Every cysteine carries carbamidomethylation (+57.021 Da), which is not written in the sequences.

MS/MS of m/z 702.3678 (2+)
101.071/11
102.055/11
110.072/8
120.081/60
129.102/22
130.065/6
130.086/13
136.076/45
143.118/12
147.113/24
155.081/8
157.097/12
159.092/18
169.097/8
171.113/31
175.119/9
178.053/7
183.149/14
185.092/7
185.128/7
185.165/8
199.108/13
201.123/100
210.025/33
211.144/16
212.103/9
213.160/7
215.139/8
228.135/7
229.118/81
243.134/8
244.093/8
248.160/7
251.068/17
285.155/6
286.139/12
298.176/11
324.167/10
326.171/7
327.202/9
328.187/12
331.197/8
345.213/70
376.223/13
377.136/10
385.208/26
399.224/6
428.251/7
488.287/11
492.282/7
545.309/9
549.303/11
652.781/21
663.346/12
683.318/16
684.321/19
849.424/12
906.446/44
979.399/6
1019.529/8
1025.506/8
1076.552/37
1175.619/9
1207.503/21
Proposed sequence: DIVGLGWNGFPTK
Certainty: 99%
Elemental formula: C66H98N16O18; Error: -2.5 ppm; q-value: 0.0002
Labelled peaks: 201.123 is a2+; 229.118 is b2+; 345.213 is y3+; 120.081 is Imm-F; 906.446 is y8+; 1076.552 is y10+; 171.113 is internal GL; 385.208 is b4+; 147.113 is y1+; 129.102 is y1-H2O+; 159.092 is Imm-W; 130.086 is y1-NH3+; 199.108 is internal PT; 143.118 is internal GL-CO; 328.187 is b3+; 849.424 is y7+; 663.346 is y6+; 157.097 is internal VG; 549.303 is y5+; 327.202 is y3-H2O+; 1175.619 is y11+; 1019.529 is y9+; 185.165 is internal IV-CO; 228.135 is internal GLG; 213.160 is internal IV; 248.160 is y2+; 492.282 is y4+

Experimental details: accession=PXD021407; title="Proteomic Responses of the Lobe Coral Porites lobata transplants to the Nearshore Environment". The sample under study is from Porites lobata. Sample conditions: material: coral fragment; extract: host S9 post-mitochondrial protein fraction, tryptic digest. Digest: trypsin. Recorded with HCD fragmentation (instrument: Q Exactive).